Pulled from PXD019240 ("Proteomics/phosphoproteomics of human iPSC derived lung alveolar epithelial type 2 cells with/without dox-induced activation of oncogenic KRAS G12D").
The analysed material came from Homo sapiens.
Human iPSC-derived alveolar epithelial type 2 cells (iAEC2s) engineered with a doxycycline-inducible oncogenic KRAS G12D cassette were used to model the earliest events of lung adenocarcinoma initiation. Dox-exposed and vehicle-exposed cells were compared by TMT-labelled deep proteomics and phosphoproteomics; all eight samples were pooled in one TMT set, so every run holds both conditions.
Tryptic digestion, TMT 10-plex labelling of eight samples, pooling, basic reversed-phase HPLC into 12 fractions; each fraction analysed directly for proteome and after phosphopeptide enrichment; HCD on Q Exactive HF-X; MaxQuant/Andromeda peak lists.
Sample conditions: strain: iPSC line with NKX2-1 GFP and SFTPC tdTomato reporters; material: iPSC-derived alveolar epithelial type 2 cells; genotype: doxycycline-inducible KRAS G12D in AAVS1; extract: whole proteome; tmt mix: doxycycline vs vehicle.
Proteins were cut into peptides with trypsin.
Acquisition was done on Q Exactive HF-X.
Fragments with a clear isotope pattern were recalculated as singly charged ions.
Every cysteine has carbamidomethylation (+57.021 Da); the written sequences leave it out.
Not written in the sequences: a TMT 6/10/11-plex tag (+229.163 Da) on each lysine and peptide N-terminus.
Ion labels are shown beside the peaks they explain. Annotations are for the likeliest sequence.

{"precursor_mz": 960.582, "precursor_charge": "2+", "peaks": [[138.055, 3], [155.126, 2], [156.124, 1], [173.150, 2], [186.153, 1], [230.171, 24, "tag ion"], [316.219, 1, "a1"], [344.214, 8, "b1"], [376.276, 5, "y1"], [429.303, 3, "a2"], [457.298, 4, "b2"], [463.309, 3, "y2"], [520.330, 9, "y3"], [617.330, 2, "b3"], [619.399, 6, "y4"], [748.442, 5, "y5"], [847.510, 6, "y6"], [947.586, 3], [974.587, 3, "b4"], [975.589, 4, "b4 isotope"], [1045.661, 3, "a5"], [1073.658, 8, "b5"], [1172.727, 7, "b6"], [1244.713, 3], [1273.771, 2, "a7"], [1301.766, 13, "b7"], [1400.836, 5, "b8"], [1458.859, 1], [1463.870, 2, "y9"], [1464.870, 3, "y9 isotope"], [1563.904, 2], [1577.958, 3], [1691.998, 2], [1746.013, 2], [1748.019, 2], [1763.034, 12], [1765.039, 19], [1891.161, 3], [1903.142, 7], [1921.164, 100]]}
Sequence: NICKVVEVGSK
Reliability: secure
Modifications: only the fixed ones
Molecular formula: C76[13C]12H153N18[15N]3O23S
Matched intensity: 42%
Backbone bonds with an ion: 10 of 10
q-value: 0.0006
Source protein: Pyruvate kinase PKM (PKM, P14618)
Location: 163-173
Organism: Homo sapiens
Neutral mass: 1919.149 Da